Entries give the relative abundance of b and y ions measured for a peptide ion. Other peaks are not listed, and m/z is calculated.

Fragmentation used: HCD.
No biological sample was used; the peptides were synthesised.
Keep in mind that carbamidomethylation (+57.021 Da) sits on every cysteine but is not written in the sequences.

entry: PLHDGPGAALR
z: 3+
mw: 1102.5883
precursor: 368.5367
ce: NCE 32
mzs: [487.2987, 359.2401, 175.1190, 430.2773, 520.2514, 288.2030, 260.6294, 641.3729, 292.6794, 232.1186, 584.3515, 348.2030, 756.3999, 674.3256, 447.2330, 463.2299, 174.6051, 309.1557, 337.6665, 211.1441, 745.3628, 180.1237, 503.7751, 215.6423]
intensities: [1000, 427, 386, 338, 277, 214, 166, 134, 124, 118, 115, 86, 78, 67, 60, 51, 42, 41, 28, 19, 19, 7, 4, 4]
ion: ["y5", "y3", "y1", "y4", "b5", "y2", "b5 2+", "y7", "y6 2+", "b4 2+", "y6", "b3", "y8", "b7", "y9 2+", "b4", "b3 2+", "b6 2+", "b7 2+", "b2", "b8", "y3 2+", "y10 2+", "y4 2+"]

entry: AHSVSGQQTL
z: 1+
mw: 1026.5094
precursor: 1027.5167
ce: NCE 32
mzs: [209.1033, 296.1353, 667.3158, 795.3744, 482.2358, 395.2037]
intensities: [1000, 842, 821, 574, 401, 328]
ion: ["b2", "b3", "b7", "b8", "b5", "b4"]

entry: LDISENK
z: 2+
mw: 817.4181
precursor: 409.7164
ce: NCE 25
mzs: [590.3144, 705.3414, 477.2303, 229.1183, 261.1557, 147.1128, 390.1983, 295.6609, 342.2024]
intensities: [1000, 993, 576, 502, 184, 126, 67, 49, 45]
ion: ["y5", "y6", "y4", "b2", "y2", "y1", "y3", "y5 2+", "b3"]

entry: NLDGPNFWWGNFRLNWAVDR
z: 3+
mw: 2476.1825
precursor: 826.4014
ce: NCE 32
mzs: [1125.5350, 1068.0216, 767.3891, 860.4288, 228.1343, 674.3495, 1039.5109, 175.1190, 933.9630, 343.1612, 990.9844, 588.8173, 400.1827, 645.8387, 760.3737, 1130.5054, 646.3307, 873.4577, 460.2514, 290.1459, 389.2143]
intensities: [1000, 964, 646, 627, 406, 357, 338, 277, 240, 108, 93, 40, 39, 37, 35, 32, 31, 16, 16, 15, 10]
ion: ["y18 2+", "y17 2+", "y12 2+", "y13 2+", "b2", "y11 2+", "y16 2+", "y1", "y14 2+", "b3", "y15 2+", "y9 2+", "b4", "y10 2+", "y6", "b9", "y5", "y7", "y4", "y2", "y3"]

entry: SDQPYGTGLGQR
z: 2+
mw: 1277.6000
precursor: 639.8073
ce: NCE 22
mzs: [948.4897, 474.7485, 331.1248, 688.3737, 538.7778, 530.3045, 203.0663, 360.1990, 851.4370, 591.2409, 175.1190, 919.4156, 473.2831, 428.1776, 749.3101, 648.2624, 426.2221]
intensities: [1000, 578, 479, 275, 274, 172, 151, 136, 98, 86, 54, 53, 41, 39, 39, 35, 33]
ion: ["y9", "y9 2+", "b3", "y7", "y10 2+", "y5", "b2", "y3", "y8", "b5", "y1", "b9", "y4", "b4", "b7", "b6", "y8 2+"]

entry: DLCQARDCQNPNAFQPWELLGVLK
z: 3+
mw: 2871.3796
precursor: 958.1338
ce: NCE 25
mzs: [1054.6295, 772.3224, 1261.5049, 527.8184, 806.4483, 1182.6881, 1329.7566, 416.2867, 845.8567, 631.2560, 260.1969, 1147.4619, 736.8039, 529.3708, 642.4549, 744.3458, 389.1489, 1611.8893, 1400.7937, 909.8859, 771.4974, 574.2346, 147.1128, 517.2075, 591.8477, 859.3727, 679.7824, 1543.6377, 957.5768, 588.2446, 863.4698, 1514.8365, 1472.6005, 1690.7061, 1019.4033, 229.1183, 1178.5969]
intensities: [1000, 493, 468, 345, 313, 202, 179, 145, 140, 136, 121, 113, 82, 69, 66, 61, 59, 58, 56, 54, 53, 50, 48, 46, 46, 44, 43, 41, 36, 33, 32, 26, 26, 24, 24, 22, 21]
ion: ["y9", "b13 2+", "b10", "y9 2+", "y14 2+", "y10", "y11", "y4", "b14 2+", "b10 2+", "y2", "b9", "b12 2+", "y5", "y6", "b6", "b3", "y14", "y12", "b15 2+", "y7", "b9 2+", "y1", "b4", "y10 2+", "b7", "b11 2+", "b13", "y8", "b5", "y15 2+", "y13", "b12", "b14", "b8", "b2", "y20 2+"]

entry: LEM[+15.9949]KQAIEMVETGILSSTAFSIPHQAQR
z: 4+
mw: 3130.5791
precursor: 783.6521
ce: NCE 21
mzs: [715.3628, 771.9048, 856.9576, 972.0027, 907.4814, 795.3993, 710.3466, 736.3849, 671.8467, 828.4468, 829.4285, 895.4573, 938.9734, 959.4866, 595.3014, 545.7672, 628.3307, 830.4440, 542.2883, 480.2469, 175.1190, 851.9413, 1087.0571, 936.5010, 1090.5271, 1021.5369, 963.8248, 738.8573, 243.1339, 725.0405, 577.8069, 246.1331]
intensities: [1000, 968, 689, 552, 503, 497, 415, 397, 388, 371, 315, 297, 295, 267, 262, 258, 238, 206, 184, 174, 173, 164, 154, 151, 149, 141, 140, 116, 112, 108, 108, 96]
ion: ["y13 2+", "y14 2+", "y16 2+", "y18 2+", "y17 2+", "b14 2+", "b12 2+", "y6", "y12 2+", "y15 2+", "y23 3+", "b16 2+", "b17 2+", "b8", "b10 2+", "b9 2+", "y11 2+", "b7", "y9 2+", "b8 2+", "y1", "b15 2+", "y20 2+", "y8", "b9", "y19 2+", "y26 3+", "b13 2+", "b2", "y20 3+", "y10 2+", "y6 3+"]

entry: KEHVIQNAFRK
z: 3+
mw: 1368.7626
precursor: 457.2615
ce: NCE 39
mzs: [635.3624, 494.2722, 395.2037, 521.3195, 763.4210, 450.2823, 876.5050, 147.1128, 607.3562, 258.1448, 975.5734, 303.2139, 261.1634, 304.1818, 556.8198, 247.6397, 198.1055, 225.6448, 425.2325, 735.4148, 621.3411, 438.7561, 368.2110]
intensities: [1000, 776, 677, 595, 587, 531, 325, 153, 145, 134, 120, 111, 60, 57, 44, 39, 29, 29, 27, 26, 26, 23, 22]
ion: ["y5", "b4", "b3", "y4", "y6", "y3", "y7", "y1", "b5", "b2", "y8", "y2", "y4 2+", "b5 2+", "y9 2+", "b4 2+", "b3 2+", "y3 2+", "b7 2+", "b6", "y10 2+", "y7 2+", "b6 2+"]

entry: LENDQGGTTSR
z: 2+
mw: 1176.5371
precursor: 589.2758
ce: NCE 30
mzs: [935.4177, 578.2892, 243.1339, 706.3478, 821.3748, 175.1190, 521.2678, 472.2038]
intensities: [1000, 930, 548, 490, 354, 177, 117, 102]
ion: ["y9", "y6", "b2", "y7", "y8", "y1", "y5", "b4"]

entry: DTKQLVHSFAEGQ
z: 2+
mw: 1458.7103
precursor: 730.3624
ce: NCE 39
mzs: [147.0764, 204.0979, 473.2354, 411.7271, 775.3369, 345.1768, 217.0819, 685.3879, 586.3195, 822.4468, 333.1405, 404.1776, 909.4789, 1127.5844, 874.4053, 638.2780, 1056.5472, 987.4894, 564.2958]
intensities: [1000, 659, 259, 182, 122, 122, 121, 118, 116, 84, 72, 59, 46, 26, 25, 20, 18, 16, 15]
ion: ["y1", "y2", "b4", "b7 2+", "y7", "b3", "b2", "b6", "b5", "b7", "y3", "y4", "b8", "b10", "y8", "y6", "b9", "y9", "b10 2+"]